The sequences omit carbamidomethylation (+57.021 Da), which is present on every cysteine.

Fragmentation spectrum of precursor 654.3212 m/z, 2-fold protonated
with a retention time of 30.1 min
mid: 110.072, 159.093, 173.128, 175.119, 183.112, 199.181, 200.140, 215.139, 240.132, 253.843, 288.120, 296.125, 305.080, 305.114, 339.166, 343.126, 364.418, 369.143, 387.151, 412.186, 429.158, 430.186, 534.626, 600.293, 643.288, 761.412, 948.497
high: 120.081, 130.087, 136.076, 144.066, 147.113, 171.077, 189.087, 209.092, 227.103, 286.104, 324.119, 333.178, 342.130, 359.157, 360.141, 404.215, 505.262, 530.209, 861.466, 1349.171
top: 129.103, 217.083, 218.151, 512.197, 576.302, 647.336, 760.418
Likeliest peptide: [+42.0106]-TTDSTLAATADAK, confident, 99%
Formula: C53H90N14O24
Monoisotopic mass: 1306.6252 Da
From protein: Tyrosine--tRNA ligase (SMACR_05150, A0A8S8ZM13)
Taxon: Sordaria macrospora
Order not fixed by the main ion series: T2-D3
Marked peaks:
129.103	y1-H2O
130.087	y1-NH3
144.066	b1
147.113	y1
171.077	internal ST-H2O
189.087	internal ST
200.140	y2-H2O
215.139	internal TL
217.083	internal TD
218.151	y2
227.103	b2-H2O
288.120	internal TAD
333.178	y3
342.130	b3-H2O
359.157	internal ATAD
360.141	b3
404.215	y4
429.158	b4-H2O
505.262	y5
530.209	b5-H2O
576.302	y6
643.288	b6-H2O
647.336	y7
760.418	y8
861.466	y9
948.497	y10

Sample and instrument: Organism(s): Sordaria macrospora. Experimental condition: genotype: wild type; medium: SWG medium. The protease used was trypsin. Instrument and fragmentation method: Q Exactive HF, HCD.